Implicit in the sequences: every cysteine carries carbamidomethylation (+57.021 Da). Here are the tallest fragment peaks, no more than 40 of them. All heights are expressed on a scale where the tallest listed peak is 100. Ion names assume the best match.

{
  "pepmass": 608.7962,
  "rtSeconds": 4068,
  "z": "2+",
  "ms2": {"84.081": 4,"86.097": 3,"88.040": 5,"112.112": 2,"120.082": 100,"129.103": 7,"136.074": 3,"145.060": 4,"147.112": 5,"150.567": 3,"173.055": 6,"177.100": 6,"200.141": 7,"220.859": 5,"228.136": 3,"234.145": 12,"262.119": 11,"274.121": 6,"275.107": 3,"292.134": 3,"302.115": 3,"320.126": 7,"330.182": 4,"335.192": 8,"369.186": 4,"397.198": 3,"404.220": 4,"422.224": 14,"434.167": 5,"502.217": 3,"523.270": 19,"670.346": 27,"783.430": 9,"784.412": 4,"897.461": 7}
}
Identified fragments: 147.112 is y1; 234.145 is y2; 335.192 is y3; 422.224 is y4; 523.270 is y5; 670.346 is y6; 783.430 is y7; 897.461 is y8; 173.055 is b2; 320.126 is b3; 434.167 is b4; 129.103 is y1-H2O; 404.220 is y4-H2O; 302.115 is b3-H2O; 88.040 is a1; 145.060 is a2; 292.134 is a3; 200.141 is internal NL-CO; 228.136 is internal NL; 262.119 is internal FN; 84.081 is K-NH3 immonium; 86.097 is L/I immonium; 120.082 is F immonium
Shortlist:
  DGFNLFTSTSK, confident, 99%
Modifications: none
Formula: C54H81N13O19
Share of listed intensity explained: 86%
Cleavages seen: 9 of 10
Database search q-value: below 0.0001
Organism: Streptococcus pneumoniae
Measured neutral mass: 1215.578 Da
Stretches of unproven order: D1-G2

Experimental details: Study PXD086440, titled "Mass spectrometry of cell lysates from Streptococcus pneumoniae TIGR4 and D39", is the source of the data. Species listed for the study: Streptococcus pneumoniae TIGR4 and Streptococcus pneumoniae D39. Enzyme used for proteolysis: trypsin. Instrument for these spectra: Q Exactive HF.